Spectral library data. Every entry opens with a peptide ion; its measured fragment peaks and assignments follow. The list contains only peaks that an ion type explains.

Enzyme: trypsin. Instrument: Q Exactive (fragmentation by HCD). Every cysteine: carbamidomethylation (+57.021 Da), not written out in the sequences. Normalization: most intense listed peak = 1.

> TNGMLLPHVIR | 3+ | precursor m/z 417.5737
87.056 <0.07> Imm-N
104.053 <0.14> Imm-M
110.071 <0.17> Imm-H
161.074 <0.10> internal GM-CO
172.072 <0.09> internal NG
175.119 <0.22> y1
189.069 <0.24> internal GM
199.071 <0.09> b2-NH3
216.098 <0.15> b2
235.119 <0.22> internal PH
262.669 <0.28> y4 2+
288.203 <0.08> y2
302.153 <0.21> internal GML
303.112 <0.09> internal NGM
311.195 <0.66> y5 2+
387.270 <0.18> y3
524.331 <0.16> y4
604.355 <0.06> y5-NH3
621.382 <1.00> y5
734.466 <0.13> y6
847.551 <0.07> y7
Certainty: 0.99

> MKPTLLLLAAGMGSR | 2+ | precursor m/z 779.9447
175.119 <0.74> y1
294.181 <0.41> internal PTL-H2O
312.191 <0.43> internal PTL
425.275 <0.38> internal PTLL
507.234 <0.34> y5
578.271 <0.36> y6
649.308 <0.76> y7
762.392 <0.73> y8
875.476 <0.81> y9
988.561 <0.54> y10
1101.645 <0.26> y11
1299.745 <1.00> y13
Certainty: 0.98

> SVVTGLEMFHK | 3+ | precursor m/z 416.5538
102.055 <0.03> Imm-E
110.071 <0.14> Imm-H
120.081 <0.29> Imm-F
129.102 <0.08> y1-H2O
130.086 <0.05> y1-NH3
143.118 <0.07> internal GL-CO
147.113 <0.08> y1
159.076 <0.04> internal TG
159.113 <1.00> a2
171.113 <0.04> internal GL
173.128 <0.20> internal VT-CO
183.113 <0.05> internal VT-H2O
187.108 <0.19> b2
201.123 <0.10> internal VT
266.161 <0.08> y2-H2O
272.160 <0.02> internal TGL
284.171 <0.11> y2
285.134 <0.05> internal FH
431.240 <0.04> y3
481.741 <0.05> y8 2+
562.280 <0.05> y4
673.313 <0.02> y5-H2O
691.322 <0.08> y5
804.405 <0.02> y6
861.427 <0.11> y7
962.475 <0.05> y8
Certainty: 0.99